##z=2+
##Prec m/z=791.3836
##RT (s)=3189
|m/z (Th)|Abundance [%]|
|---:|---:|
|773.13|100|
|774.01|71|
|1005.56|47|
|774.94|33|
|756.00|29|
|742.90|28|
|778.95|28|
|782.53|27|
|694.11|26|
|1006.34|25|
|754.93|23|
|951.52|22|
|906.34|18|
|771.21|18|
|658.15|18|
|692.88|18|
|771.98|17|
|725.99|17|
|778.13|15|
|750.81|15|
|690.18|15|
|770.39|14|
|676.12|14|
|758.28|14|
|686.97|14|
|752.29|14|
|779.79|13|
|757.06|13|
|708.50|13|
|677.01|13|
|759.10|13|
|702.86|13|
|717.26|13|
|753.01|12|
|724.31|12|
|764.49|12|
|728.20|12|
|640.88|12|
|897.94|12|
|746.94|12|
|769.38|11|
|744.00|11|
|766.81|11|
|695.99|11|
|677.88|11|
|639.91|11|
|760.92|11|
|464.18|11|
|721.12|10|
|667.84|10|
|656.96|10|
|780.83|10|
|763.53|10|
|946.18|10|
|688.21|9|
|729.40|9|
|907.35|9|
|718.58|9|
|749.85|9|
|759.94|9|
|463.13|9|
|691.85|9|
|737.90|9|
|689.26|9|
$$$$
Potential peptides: {"DSVSSTVQNTVDTTK": "90%"}
Mods: none
Formula: C63H108N18O29
Calculated mass: 1580.7530 Da
Intensity explained: 15%
Cleavages seen: 4 of 14
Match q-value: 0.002
Residues whose order the peaks leave open: D1-T6, N9-V11, D12-K15
Peaks accounted for:
* 464.18 = y4
* 658.15 = b7-H2O
* 676.12 = b7
* 778.13 = y7
* 782.53 = precursor-H2O²⁺
* 906.34 = y8
* 907.35 = y8 13C
* 1005.56 = y9

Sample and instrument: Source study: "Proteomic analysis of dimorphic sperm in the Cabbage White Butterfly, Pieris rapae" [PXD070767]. The sample material stems from Pieris rapae rapae. The sample: health: wild-caught adult male. The peptides result from digestion with trypsin. Mass spectrometer: Orbitrap Fusion Lumos. Fragmentation method: CID. The fragment scans are low resolution (about ±0.5 m/z).